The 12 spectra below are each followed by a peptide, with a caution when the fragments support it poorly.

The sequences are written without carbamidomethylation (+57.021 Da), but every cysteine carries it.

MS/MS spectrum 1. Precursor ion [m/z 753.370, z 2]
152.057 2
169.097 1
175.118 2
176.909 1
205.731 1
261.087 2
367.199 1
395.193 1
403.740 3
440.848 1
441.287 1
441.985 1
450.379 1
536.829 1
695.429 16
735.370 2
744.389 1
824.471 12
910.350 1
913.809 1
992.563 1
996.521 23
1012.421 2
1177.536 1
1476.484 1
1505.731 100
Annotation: 175.118 y1 +R; 695.429 y6; 824.471 y7 +E; 996.521 y9 +GD; 395.193 b4; 367.199 a4; 1505.731 parent
Top candidate: [Gln->pyro-Glu]-QPSVDGDEPPAVRR (very likely, 90%)

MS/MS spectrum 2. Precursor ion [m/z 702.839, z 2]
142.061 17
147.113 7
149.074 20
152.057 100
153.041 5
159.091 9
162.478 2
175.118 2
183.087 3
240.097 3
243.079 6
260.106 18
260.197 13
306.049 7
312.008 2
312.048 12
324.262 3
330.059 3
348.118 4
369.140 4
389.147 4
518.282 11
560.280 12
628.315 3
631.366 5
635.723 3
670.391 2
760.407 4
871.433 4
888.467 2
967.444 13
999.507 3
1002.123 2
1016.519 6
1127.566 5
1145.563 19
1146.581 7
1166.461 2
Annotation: 147.113 y1 +K; 260.197 y2 +L; 518.282 y4 +EE; 631.366 y5 +I; 760.407 y6 +E; 888.467 y7 +Q; 1016.519 y8 +Q; 1145.563 y9 +E; 260.106 b2 +MQ; 389.147 b3 +E; 871.433 y7-NH3; 999.507 y8-NH3; 1127.566 y9-H2O; 628.315 y10-H2O++; 243.079 b2-NH3
Top candidate: MQEQQEIEELK (near certain, 99%)

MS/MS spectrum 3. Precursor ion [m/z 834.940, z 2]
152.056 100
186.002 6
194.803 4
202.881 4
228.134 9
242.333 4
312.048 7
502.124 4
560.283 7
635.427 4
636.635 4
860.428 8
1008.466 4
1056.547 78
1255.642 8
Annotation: 860.428 y7; 1056.547 y9 +PV; 1255.642 y11 +AQ
Top candidate: VSVQAQPVPQEMVTR (toss-up, 60%); none of these (toss-up, 40%)

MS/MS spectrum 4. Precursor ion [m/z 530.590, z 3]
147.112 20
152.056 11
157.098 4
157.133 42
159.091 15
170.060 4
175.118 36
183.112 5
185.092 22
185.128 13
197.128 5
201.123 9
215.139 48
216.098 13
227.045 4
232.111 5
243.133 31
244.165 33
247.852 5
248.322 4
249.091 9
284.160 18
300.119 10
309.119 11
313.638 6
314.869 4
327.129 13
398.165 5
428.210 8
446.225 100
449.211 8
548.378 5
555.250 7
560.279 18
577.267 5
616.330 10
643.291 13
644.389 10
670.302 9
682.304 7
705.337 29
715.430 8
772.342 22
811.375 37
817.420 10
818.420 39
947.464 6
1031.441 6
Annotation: 147.112 y1 +K; 446.225 y4 +PSD; 616.330 y6 +GI; 818.420 y8 +TT; 947.464 y9 +E; 643.291 b5; 772.342 b6 +E; 1031.441 b9 +TTG; 428.210 y4-H2O; 313.638 b5-NH3++; 300.119 PSD internal; 159.091 imm. W
Top candidate: WRQGDETTGIPSDK (very likely, 90%)

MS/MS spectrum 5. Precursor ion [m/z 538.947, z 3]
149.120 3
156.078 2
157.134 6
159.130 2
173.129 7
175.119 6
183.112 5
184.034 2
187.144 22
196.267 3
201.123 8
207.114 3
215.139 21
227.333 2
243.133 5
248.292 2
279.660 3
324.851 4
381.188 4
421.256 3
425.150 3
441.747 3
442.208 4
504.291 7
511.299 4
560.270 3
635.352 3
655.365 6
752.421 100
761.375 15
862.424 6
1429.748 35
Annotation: 175.119 y1 +R; 421.256 y3 +FV; 279.660 y4++ +H; 655.365 y5 +P; 752.421 y6 +P; 201.123 b2 +VT; 183.112 b2-H2O; 173.129 a2; 187.144 TL-CO internal; 215.139 TL internal; 243.133 LE internal
Top candidate: VTLEYAADPPHFVR (very likely, 90%)

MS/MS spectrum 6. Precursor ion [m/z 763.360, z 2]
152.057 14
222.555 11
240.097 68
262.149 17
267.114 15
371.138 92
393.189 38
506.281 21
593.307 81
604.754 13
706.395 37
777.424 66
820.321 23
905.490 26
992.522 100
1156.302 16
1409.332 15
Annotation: 262.149 y2 +SR; 393.189 y3 +M; 506.281 y4 +I; 593.307 y5 +S; 706.395 y6 +L; 777.424 y7 +A; 905.490 y8 +Q; 992.522 y9 +S; 240.097 b2 +[Gln->pyro-Glu]-QQ; 371.138 b3 +M; 820.321 b7
Top candidate: [Gln->pyro-Glu]-QQMYSQALSIMSR (near certain, 99%)

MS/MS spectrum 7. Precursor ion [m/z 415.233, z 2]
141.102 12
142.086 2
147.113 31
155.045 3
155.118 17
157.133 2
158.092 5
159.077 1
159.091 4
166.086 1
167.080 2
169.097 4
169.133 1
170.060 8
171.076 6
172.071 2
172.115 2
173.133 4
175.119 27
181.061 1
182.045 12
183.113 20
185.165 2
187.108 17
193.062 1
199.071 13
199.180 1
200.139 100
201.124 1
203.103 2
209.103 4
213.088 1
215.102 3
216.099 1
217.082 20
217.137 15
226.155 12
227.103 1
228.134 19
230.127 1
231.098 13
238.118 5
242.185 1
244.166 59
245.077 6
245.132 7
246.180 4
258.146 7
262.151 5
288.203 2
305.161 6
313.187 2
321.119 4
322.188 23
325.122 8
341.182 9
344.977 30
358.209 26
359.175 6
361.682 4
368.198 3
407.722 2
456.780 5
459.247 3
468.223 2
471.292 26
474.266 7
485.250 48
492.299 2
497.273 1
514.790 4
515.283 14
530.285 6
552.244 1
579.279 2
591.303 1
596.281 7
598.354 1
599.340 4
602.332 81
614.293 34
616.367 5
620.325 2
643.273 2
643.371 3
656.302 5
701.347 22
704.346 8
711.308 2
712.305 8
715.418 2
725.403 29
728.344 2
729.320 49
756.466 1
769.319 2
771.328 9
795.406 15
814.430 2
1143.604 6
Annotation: 147.113 y1 +K; 244.166 y2 +P; 358.209 y3 +N; 471.292 y4 +I; 602.332 y5 +M; 715.418 y6 +I; 228.134 b2 +NI; 359.175 b3 +M; 226.155 y2-H2O; 341.182 y3-NH3; 200.139 a2
Top candidate: NIMINPK (near certain, 99%)

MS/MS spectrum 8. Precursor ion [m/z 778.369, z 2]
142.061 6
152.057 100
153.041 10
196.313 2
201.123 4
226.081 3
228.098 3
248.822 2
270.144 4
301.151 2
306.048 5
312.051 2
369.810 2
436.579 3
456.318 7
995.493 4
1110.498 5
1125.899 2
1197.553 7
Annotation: 456.318 y4; 995.493 y8; 1110.498 y9 +D; 1197.553 y10 +S; 201.123 b2 +IS; 270.144 b3-H2O
Top candidate: ISSASDSEYCPIVK (very likely, 90%)

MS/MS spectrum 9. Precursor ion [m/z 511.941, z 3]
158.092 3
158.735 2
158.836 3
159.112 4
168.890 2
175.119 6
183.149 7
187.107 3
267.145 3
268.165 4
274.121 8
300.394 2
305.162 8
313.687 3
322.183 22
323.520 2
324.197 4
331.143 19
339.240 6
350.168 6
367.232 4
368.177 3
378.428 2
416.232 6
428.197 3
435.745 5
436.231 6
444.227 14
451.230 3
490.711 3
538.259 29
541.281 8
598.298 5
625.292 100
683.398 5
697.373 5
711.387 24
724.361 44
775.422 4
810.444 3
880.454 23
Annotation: 175.119 y1 +R; 322.183 y2 +F; 451.230 y3 +E; 538.259 y4 +S; 625.292 y5 +S; 724.361 y6 +V; 880.454 y8 +GV; 274.121 b2 +LC; 331.143 b3 +G; 444.227 b4 +I; 541.281 b5 +P; 711.387 b7 +IG; 810.444 b8 +V; 158.092 y1-NH3; 305.162 y2-NH3; 416.232 a4; 159.112 VS-CO internal; 187.107 VS internal; 268.165 GIP internal; 367.232 PIGV internal; 428.197 CGIP internal
Top candidate: LCGIPIGVVSSEFR (near certain, 99%)

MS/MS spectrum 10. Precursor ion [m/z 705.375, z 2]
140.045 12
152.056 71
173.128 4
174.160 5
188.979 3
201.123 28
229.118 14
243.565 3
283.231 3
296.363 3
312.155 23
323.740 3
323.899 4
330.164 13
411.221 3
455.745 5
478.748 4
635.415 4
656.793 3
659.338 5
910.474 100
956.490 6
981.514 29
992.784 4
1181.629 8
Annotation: 910.474 y8; 455.745 y8++; 981.514 y9 +A; 1181.629 y11 +TV; 229.118 b2 +VE; 330.164 b3 +T; 312.155 b3-H2O; 411.221 b4-H2O; 201.123 a2
Top candidate: VETVAPAYIAYGR (very likely, 90%)

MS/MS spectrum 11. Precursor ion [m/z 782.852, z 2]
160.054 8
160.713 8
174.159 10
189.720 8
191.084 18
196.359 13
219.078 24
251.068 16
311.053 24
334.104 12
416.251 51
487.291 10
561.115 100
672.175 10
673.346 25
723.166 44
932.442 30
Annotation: 416.251 y4; 673.346 y7 +GEA; 932.442 y9 +CV; 219.078 b2 +M[Oxidation]A; 334.104 b3 +D; 191.084 a2
Top candidate: M[Oxidation]ADEAVCVGEAPTAK (very likely, 90%)

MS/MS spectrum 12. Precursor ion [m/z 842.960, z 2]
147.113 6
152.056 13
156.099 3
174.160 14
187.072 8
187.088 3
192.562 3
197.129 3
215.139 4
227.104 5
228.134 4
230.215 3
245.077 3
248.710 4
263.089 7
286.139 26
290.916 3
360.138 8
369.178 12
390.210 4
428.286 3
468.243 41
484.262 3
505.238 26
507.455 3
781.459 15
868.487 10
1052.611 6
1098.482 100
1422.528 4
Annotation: 147.113 y1 +K; 428.286 y4 +PLA; 781.459 y7 +PQQ; 868.487 y8 +S; 1052.611 y10 +AI; 263.089 b2 +MM; 245.077 b2-H2O
Top candidate: MMIGSLAISPQQPLAK (very likely, 90%)

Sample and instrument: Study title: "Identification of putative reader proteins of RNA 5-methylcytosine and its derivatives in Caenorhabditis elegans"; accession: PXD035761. organism=Caenorhabditis elegans. Enzymatic digestion was performed using trypsin. Spectra from Q Exactive. Fragments with a clear isotope pattern were recalculated as singly charged ions.